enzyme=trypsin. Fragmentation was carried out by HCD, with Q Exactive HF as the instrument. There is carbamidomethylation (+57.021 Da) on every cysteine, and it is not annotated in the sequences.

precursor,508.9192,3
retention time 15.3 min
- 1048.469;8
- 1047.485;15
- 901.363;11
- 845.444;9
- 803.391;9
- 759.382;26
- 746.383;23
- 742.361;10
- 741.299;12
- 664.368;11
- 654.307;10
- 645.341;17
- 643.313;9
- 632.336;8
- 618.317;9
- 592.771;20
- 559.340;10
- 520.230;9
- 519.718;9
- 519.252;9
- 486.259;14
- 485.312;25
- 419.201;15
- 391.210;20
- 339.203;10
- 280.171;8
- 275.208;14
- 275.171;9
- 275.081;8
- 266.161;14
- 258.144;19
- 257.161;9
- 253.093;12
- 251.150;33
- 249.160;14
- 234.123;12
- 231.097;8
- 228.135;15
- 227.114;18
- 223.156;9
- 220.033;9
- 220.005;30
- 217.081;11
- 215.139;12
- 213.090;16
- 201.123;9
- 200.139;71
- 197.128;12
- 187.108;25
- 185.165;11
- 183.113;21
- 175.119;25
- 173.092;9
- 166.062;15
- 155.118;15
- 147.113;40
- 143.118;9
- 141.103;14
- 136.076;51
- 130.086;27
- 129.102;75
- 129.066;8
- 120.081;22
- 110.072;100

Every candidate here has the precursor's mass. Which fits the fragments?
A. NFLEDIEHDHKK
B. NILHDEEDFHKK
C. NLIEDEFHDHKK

NILHDEEDFHKK, option B. Matching b and y ions: 2 for A, 7 for B and 4 for C.

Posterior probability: 99%
Explained peaks:
ion	m/z
immonium H	110.072
immonium F	120.081
y1-H2O	129.102
y1-NH3	130.086
y1	147.113
a2	200.139
b2	228.135
y2	275.208
y4²⁺	280.171
y4	559.340
y9²⁺	592.771
y8	1047.485